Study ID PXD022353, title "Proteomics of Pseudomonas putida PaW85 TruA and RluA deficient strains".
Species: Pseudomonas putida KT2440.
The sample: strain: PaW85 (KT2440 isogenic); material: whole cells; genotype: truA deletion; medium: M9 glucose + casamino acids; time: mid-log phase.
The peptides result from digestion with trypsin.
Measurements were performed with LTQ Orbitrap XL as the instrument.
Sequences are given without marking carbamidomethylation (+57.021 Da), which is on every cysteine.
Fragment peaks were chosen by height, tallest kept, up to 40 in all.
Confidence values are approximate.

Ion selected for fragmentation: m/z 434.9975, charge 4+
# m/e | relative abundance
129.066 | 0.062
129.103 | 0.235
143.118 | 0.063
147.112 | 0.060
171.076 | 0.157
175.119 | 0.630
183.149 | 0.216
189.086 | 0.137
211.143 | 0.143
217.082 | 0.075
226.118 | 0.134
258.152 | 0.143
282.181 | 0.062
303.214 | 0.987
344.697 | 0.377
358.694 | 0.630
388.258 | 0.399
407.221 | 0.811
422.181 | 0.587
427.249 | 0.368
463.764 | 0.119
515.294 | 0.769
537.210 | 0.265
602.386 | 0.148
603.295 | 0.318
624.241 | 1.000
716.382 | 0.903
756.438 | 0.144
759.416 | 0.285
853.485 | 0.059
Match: TDLSRPTLPGALPDKR - 0.90
Modifications: none
Precursor error: +1.6 ppm
Intensity explained: 34%
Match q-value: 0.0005
Protein: Malonyl-[acyl-carrier protein] O-methyltransferase (bioC, Q88QW9)
Location: 2-17
Order not shown by the fragments: T1-D2, L3-L8, G10-L12, P13-D14
Fragment matches:
* 175.119 = y(1)
* 189.086 = a(2)
* 217.082 = b(2)
* 226.118 = int PGA
* 258.152 = y(4)(2+)
* 282.181 = int ALP
* 303.214 = y(2)
* 427.249 = y(8)(2+)
* 515.294 = y(4)
* 756.438 = y(7)
* 853.485 = y(8)
Apparently also in the isolation window: HVHATGIPLALSDSCR (4+), giving y(3) 422.181, y(4) 537.210, y(5) 624.241, b(7) 716.382